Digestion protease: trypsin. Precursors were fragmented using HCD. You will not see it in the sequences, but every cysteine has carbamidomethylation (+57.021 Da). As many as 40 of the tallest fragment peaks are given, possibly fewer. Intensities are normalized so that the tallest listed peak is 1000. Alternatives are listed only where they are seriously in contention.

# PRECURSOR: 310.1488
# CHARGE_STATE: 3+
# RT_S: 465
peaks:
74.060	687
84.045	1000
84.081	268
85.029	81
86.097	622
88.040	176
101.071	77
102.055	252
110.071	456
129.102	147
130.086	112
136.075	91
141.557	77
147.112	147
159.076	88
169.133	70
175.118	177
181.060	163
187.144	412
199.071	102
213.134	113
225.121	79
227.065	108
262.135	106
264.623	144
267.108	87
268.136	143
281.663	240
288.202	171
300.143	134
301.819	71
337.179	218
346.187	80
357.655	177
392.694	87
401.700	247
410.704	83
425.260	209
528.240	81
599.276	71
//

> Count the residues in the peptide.
Length: 8 residues.

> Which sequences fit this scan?
TLDAHEDK
Estimated probability: 0.98

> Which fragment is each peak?
74.06 is y1^2 | 84.05 is immonium E-18 | 84.08 is immonium K-17 | 86.10 is immonium L/I | 88.04 is immonium D | 102.06 is immonium E | 110.07 is immonium H | 129.10 is y1-18 | 130.09 is y1-17 | 147.11 is y1 | 187.14 is a2 | 264.62 is y4^2 | 267.11 is int. HE | 300.14 is y5^2 | 357.66 is y6^2 | 528.24 is y4 | 599.28 is y5

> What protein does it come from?
Transducin beta-like protein 3 (TBL3, Q12788), residues 600 to 607.

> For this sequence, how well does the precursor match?
Calculated m/z: 310.1505; error: -5.6 ppm.

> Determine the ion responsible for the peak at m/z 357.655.
Peak at m/z 357.655, assigned y6^2: the last 6 residues (DAHEDK), charge 2+.

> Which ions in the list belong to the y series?
y1, y4, y5 and y6.